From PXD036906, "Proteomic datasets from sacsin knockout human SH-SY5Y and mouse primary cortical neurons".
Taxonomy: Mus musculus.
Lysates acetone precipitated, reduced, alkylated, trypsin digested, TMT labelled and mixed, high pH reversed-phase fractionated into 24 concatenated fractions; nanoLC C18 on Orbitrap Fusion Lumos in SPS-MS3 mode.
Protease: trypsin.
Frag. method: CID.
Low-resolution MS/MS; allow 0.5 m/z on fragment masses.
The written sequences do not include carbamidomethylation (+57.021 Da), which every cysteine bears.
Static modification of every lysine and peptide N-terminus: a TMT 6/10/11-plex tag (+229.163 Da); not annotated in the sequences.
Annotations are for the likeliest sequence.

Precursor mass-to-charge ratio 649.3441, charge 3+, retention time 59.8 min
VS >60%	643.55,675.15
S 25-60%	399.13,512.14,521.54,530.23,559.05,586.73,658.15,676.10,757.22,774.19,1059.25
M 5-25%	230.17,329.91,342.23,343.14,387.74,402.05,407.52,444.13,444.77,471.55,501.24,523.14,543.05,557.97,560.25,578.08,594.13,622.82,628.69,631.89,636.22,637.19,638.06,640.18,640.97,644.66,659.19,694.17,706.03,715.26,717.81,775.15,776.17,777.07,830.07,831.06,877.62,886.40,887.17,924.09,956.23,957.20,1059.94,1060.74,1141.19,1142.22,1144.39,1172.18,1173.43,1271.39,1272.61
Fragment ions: y3 399.13; y4 512.14; y5 675.15; y6 774.19; y6(2+) 387.74; y7 887.17; y7(2+) 444.13; y12(2+) 694.17; b4 658.15; b5 715.26; b6 830.07; b8 1059.25; b8(2+) 530.23; b9(2+) 586.73; b10 1271.39; b11(2+) 717.81; b14(2+) 886.40; y6-NH3 757.22; b4-H2O 640.18; a2 402.05; b3 or y9(2+) 559.05; precursor-H2O(3+) 643.55; b4 iso1 659.19; y5 iso1 676.10; y6 iso1 775.15; b6 iso1 831.06
Best candidate: SLEVGDNDLVYISHR
Confidence in the match: 99%
Other contenders: nothing close
Modifications: only the fixed ones
Chemical formula: C82[13C]4H137N22[15N]O28
Monoisotopic mass: 1945.0108 Da
Precursor mass error: -0.2 ppm
Cleavages seen: 10 of 14
Neutral mass: 1945.010 Da
Residues whose order the peaks leave open: S1-E3, N7-D8, S13-H14